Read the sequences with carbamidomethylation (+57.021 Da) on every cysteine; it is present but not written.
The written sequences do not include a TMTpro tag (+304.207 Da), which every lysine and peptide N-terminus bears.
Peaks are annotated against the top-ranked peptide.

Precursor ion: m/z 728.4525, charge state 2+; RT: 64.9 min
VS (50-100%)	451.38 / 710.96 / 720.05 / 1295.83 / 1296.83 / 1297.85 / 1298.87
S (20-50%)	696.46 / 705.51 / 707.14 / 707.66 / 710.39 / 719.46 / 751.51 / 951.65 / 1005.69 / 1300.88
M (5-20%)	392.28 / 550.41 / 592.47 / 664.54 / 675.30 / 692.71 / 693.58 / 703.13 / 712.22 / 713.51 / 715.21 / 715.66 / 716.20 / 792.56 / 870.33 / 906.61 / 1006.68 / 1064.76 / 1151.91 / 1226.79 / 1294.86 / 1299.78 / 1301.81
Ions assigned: {"451.38": "y1", "550.41": "y2", "664.54": "y3", "751.51": "y4", "951.65": "y6", "1064.76": "y7", "392.28": "b1", "592.47": "b3", "705.51": "b4", "792.56": "b5", "906.61": "b6", "1005.69": "b7", "719.46": "precursor-H2O++", "1006.68": "b7 13C"}
Best match: SLSLSNVK (99%)
PTMs: only the fixed ones | Chemical formula: C52[13C]14H116N12[15N]4O19 | Calculated mass: 1454.8954 Da | Precursor error: -3.4 ppm | Share of listed intensity explained: 29% | Bonds covered: 7 of 7 | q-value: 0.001 | Protein match: Trinucleotide repeat-containing gene 18 protein (TNRC18, O15417) | Location: 710-717 | Neutral mass: 1454.890 Da | Order not shown by the fragments: none

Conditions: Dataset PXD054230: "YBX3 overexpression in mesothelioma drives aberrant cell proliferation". The sample derives from Homo sapiens. The sample: material: cultured cells; extract: OOPS interface (RNA-bound proteins); mixed conditions: mesothelioma patient-derived cell lines 7T, 8T, 13T and healthy primary control cells. Protein digestion was performed with trypsin. Instrument: Orbitrap Fusion Lumos (fragmentation by CID). Low-resolution MS/MS; allow 0.5 m/z on fragment masses.